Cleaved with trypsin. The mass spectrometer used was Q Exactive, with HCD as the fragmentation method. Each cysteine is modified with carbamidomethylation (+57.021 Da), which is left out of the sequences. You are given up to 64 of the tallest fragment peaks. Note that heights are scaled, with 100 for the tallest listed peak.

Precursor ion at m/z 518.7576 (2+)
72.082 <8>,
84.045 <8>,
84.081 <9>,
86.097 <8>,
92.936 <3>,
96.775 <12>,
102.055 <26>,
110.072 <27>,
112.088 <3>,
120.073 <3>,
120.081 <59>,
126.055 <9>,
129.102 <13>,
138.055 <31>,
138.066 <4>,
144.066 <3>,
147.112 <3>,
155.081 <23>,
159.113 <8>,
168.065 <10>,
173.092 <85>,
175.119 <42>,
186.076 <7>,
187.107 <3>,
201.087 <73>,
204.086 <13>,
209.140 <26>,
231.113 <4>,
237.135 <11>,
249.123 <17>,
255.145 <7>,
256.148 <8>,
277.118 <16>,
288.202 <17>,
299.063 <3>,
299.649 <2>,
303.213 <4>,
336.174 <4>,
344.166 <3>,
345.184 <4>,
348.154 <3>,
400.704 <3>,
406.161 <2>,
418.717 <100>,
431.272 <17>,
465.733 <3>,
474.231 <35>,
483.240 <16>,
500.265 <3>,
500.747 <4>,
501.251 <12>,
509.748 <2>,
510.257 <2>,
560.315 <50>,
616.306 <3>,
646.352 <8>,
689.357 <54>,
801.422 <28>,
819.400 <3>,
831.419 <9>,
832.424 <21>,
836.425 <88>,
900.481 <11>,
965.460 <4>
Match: AEFEEQKR (confidence 0.99)
Modifications: none; Chemical formula: C44H69N13O16; Backbone bonds with an ion: 7 of 7; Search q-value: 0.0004; Order not fixed by the main ion series: none
Annotation: 175.119: y(1), 303.213: y(2), 431.272: y(3), 560.315: y(4), 689.357: y(5), 345.184: y(5)++, 836.425: y(6), 418.717: y(6)++, 965.460: y(7), 483.240: y(7)++, 201.087: b(2), 348.154: b(3), 336.174: y(5)-H2O++, 819.400: y(6)-NH3, 474.231: y(7)-H2O++, 173.092: a(2), 509.748: precursor-H2O++, 249.123: int. EF-CO, 277.118: int. EF, 406.161: int. EFE, 84.045: Imm-E-H2O, 84.081: Imm-K-NH3, 102.055: Imm-E, 112.088: Imm-R-NH3, 120.081: Imm-F